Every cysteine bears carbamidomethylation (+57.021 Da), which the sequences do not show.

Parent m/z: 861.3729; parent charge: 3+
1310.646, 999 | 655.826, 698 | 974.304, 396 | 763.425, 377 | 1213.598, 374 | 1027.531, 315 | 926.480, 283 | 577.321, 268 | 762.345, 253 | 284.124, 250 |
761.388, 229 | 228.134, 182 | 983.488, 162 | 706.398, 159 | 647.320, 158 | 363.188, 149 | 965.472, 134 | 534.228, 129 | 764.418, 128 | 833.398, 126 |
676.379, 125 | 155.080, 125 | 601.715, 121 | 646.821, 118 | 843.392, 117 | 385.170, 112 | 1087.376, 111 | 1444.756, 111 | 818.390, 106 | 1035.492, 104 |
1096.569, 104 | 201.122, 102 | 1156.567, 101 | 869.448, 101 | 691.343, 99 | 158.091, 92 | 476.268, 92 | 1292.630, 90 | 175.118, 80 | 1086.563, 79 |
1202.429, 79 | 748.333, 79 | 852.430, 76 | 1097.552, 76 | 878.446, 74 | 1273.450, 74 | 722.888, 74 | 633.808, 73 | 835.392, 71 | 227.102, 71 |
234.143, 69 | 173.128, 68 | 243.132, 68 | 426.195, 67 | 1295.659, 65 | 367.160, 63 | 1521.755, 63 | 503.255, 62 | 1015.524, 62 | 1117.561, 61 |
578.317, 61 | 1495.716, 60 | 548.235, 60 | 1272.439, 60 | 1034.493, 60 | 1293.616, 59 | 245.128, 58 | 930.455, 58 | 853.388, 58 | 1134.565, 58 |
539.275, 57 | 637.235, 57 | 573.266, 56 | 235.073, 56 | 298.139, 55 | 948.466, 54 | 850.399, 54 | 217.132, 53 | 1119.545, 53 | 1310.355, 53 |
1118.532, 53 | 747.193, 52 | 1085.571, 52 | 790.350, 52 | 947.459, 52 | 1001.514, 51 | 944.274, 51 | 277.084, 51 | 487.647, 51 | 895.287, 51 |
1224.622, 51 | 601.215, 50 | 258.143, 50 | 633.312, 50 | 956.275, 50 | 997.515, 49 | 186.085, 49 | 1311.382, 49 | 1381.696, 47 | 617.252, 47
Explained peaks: y_3 = 363.188 | y_4 = 476.268 | y_5 = 577.321 | y_6 = 676.379 | y_7 = 763.425 | y_8 = 926.480 | y_9 = 1027.531 | y_10 = 1156.567 | y_11 = 1213.598 | y_12 = 1310.646 | y_12++ = 655.826 | y_13 = 1381.696 | y_13++ = 691.343 | y_14 = 1495.716 | y_18++ = 983.488 | b_2 = 201.122 | b_8 = 974.304 | b_9 = 1087.376 | b_11 = 1272.439 | y_2-H2O = 258.143 | y_12-H2O = 1292.630 | y_12-NH3 = 1293.616 | y_12-H2O++ = 646.821 | y_12-NH3++ = 647.320 | y_16-H2O++ = 852.430 | b_8-H2O = 956.275 | a_2 = 173.128 | internal-PG = 155.080 | internal-NA-CO = 158.091 | internal-NA = 186.085 | internal-LN = 228.134 | internal-SM(+15.99) = 235.073 | internal-PGE = 284.124 | internal-PGET = 385.170 | internal-PGETY = 548.235 | b_11 isotope = 1273.450
Suggested sequence: ISM(+15.99)SEEDLLNAPGETYSVTLSEK with an iron(III) ion in place of three protons (+52.911 Da) (unlocalised) 90%
Protein: Plastocyanin (LOC104222137, A0A1U7WBN2)
Measured neutral mass: 2581.097 Da

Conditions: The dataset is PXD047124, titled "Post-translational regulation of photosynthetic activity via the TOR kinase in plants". Sample origin: Nicotiana benthamiana. The sample: material: leaf; treatment: biotin labelling; time: 2 h; extract: streptavidin enrichment of biotinylated proteins. Digestion of the proteins employed trypsin. Instrument and fragmentation method: Q Exactive, HCD.